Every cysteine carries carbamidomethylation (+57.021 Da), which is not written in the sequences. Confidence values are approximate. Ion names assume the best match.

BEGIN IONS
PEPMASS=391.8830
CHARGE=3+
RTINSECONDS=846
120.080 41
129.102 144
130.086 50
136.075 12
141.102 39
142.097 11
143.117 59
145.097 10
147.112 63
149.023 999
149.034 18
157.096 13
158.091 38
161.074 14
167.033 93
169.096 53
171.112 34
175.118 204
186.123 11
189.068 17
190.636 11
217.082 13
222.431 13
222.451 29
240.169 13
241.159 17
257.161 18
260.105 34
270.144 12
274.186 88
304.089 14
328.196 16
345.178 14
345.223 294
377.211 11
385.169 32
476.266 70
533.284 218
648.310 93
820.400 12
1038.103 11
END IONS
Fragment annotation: 175.118 y1 +R; 274.186 y2 +V; 345.223 y3 +A; 476.266 y4 +M; 533.284 y5 +G; 648.310 y6 +D; 820.400 y8 +AT; 129.102 b2++ +KK; 158.091 y1-NH3; 257.161 y2-NH3; 328.196 y3-NH3; 240.169 b2-NH3; 141.102 internal-PA-CO; 143.117 internal-AV-CO; 161.074 internal-GM-CO; 169.096 internal-PA; 171.112 internal-AV; 189.068 internal-GM; 217.082 internal-TD; 260.105 internal-GMA; 270.144 internal-PAT; 385.169 internal-PATD
Suggested sequence: KKPATDGMAVR
P(correct): 99%
Lower-ranked matches: none
Modified residues: none | Chemical formula: C49H88N16O15S | Bond coverage: 8 of 10 | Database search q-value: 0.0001 | Protein: Histone deacetylase complex subunit SAP130 (Sap130, Q8BIH0) | Residues: 647-657

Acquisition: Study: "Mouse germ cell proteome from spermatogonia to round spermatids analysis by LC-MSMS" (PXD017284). Organism of origin: Mus musculus. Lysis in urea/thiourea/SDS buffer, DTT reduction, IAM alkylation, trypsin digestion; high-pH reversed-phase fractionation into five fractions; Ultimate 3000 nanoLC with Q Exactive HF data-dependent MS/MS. Sample details: material: male germ cells; fraction: fraction 3. The digesting enzyme was trypsin. Recorded with HCD fragmentation (instrument: Q Exactive HF).